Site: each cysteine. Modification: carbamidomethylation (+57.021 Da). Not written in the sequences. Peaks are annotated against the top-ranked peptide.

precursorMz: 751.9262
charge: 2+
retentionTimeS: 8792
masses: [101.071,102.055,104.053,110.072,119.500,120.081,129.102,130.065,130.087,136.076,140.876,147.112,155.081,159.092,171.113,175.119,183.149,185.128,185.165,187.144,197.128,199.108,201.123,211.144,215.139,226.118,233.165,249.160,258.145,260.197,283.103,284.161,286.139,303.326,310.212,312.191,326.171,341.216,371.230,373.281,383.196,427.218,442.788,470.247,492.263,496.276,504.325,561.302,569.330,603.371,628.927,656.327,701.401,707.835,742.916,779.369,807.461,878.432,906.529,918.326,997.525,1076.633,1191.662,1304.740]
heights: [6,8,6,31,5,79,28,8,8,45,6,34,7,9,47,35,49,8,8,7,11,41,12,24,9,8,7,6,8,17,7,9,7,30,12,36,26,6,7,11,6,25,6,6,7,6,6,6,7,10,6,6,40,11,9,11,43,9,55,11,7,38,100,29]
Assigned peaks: y1 +K at 147.11; y2 +L at 260.20; y3 +I at 373.28; y5 +TE at 603.37; y7 +GF at 807.46; y8 +V at 906.53; y10 +GI at 1076.63; y11 +N(+0.98) at 1191.66; y12 +L at 1304.74; y13++ +P at 701.40; b2 +TP at 199.11; b3 +L at 312.19; b4 +N(+0.98) at 427.22; y1-H2O at 129.10; y1-NH3 at 130.09; a2 at 171.11; parent-H2O++ at 742.92; int(PL-CO) at 183.15; int(PL) at 211.14; int(LN(+0.98)G) at 286.14; int(PLN(+0.98)) at 326.17; int(PLN(+0.98)GI) at 496.28; immonium E at 102.06; immonium F at 120.08
Proposed peptide: TPLN(+0.98)GIVGFTEILK 50%; TPLN(+0.98)GIVGFTELLK 50%
I/L variants: identical fragment masses.
Observed mass: 1501.838 Da

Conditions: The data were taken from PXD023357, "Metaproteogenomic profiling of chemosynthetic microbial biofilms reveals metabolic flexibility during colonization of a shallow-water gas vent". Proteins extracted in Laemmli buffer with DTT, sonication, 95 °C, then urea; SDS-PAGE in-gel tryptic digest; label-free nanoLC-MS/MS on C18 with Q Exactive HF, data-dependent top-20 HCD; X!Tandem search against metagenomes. Cleavage enzyme: trypsin.